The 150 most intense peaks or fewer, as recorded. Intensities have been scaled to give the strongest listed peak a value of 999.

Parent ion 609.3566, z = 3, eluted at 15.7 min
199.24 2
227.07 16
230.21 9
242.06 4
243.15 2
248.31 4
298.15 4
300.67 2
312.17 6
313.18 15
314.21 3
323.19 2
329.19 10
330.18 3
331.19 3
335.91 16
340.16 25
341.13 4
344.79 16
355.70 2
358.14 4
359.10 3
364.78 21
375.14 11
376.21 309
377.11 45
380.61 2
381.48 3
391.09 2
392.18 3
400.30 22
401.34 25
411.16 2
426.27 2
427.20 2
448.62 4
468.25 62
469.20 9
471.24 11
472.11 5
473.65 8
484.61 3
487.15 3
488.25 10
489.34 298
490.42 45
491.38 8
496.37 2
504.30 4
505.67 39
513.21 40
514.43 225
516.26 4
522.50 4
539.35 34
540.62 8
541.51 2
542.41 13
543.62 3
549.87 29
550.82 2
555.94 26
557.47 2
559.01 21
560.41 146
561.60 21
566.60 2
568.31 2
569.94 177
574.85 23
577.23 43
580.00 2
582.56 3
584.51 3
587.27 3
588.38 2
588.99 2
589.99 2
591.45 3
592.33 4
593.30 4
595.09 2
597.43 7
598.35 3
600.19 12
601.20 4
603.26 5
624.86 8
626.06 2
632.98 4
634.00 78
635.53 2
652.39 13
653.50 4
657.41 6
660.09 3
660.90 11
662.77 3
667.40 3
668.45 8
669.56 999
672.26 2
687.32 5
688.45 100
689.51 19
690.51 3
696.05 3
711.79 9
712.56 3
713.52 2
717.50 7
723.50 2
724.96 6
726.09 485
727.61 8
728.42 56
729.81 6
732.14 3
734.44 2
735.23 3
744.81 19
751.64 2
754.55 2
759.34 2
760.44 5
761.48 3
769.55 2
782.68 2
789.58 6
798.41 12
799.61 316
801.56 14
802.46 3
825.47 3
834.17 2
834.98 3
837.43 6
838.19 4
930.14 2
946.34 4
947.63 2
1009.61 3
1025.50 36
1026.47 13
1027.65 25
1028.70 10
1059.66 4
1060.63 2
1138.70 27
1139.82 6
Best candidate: (tmt)-QNQGAAPEIQALK(tmt)
How sure: confident
Mods: a TMT 6/10/11-plex tag on the N-terminus and a TMT 6/10/11-plex tag on K13; Explained intensity: 81%; Bond coverage: 7 of 12; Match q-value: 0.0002; From protein: Protein Hook homolog 3 (HOOK3, Q86VS8); Position in protein: 622-634; Organism: Homo sapiens; Observed mass: 1825.048 Da; Order taken from the database: Q1-A5, P7-E8
Annotated peaks: 669.56 [b11^2+] | 726.09 [b12^2+] | 799.61 [b6] | 376.21 [y1] | 489.34 [y2] | 514.43 [y7^2+] | 569.94 [b9^2+] | 560.41 [y3] | 688.45 [y4] | 634.00 [b10^2+] | 728.42 [b5] | 490.42 [y2 13C] | 377.11 [y1 13C] | 513.21 [b8^2+] | 1025.50 [b8] | 549.87 [y8^2+] | 1138.70 [b9] | 401.34 [y5^2+] | 1027.65 [y7] | 400.30 [b6^2+] | 561.60 [y3 13C] | 689.51 [y4 13C] | 1026.47 [b8 13C] | 1028.70 [y7 13C] | 1139.82 [b9 13C]

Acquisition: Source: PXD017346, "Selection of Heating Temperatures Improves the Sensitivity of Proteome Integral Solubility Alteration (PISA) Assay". The biological source of the sample is Homo sapiens. Sample details: material: cell line lysate. The proteins had been digested by trypsin. Spectra from Orbitrap Fusion, fragmentation method CID. Low-resolution MS/MS; allow 0.5 m/z on fragment masses.